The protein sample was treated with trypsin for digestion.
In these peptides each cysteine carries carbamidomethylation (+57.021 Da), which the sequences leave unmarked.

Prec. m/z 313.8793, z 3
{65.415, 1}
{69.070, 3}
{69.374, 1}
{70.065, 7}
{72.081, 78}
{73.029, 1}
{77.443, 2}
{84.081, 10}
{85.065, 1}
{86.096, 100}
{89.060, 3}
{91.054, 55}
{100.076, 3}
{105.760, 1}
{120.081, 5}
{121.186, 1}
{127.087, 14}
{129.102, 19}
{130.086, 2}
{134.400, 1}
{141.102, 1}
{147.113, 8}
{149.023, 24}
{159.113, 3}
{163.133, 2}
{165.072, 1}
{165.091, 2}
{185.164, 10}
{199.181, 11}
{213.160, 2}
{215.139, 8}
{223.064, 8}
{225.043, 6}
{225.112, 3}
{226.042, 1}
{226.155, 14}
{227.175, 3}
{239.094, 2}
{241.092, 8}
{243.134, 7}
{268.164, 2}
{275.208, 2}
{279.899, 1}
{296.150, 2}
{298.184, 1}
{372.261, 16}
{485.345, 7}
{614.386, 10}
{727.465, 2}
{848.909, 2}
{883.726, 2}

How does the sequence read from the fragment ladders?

The precursor at m/z 313.8793, charge 3+, has a neutral mass of 938.616 Da.

y ladder as read from the C-terminus, with water plus a proton (19.018) as the base:
y1 147.113: +128.095 = K
y2 275.208: +128.095 = K
y3 372.261: +97.053 = P
y4 485.345: +113.084 = L/I
y5 614.386: +129.041 = E
y6 727.465: +113.079 = L/I
Gap from the last y ion to MH+: 212.16 = perhaps L/I + V (order unknown)

These steps get as far as <212.16>LELPKK, leaving the gaps open. Mass does not tell L from I, so L stands for either.

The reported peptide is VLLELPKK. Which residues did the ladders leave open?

212.16: VL, 212.152 by calculation
The whole peptide comes to 938.616 Da, against 938.616 measured.

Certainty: near certain
Annotated peaks:
70.065,immonium P
72.081,immonium V
84.081,immonium K-NH3
86.096,immonium L/I
129.102,y_1-H2O
130.086,y_1-NH3
147.113,y_1
185.164,a_2
199.181,LL-CO internal
213.160,b_2
215.139,LE-CO internal
226.155,PK internal
227.175,LL internal
243.134,LE internal
275.208,y_2
372.261,y_3
485.345,y_4
614.386,y_5
727.465,y_6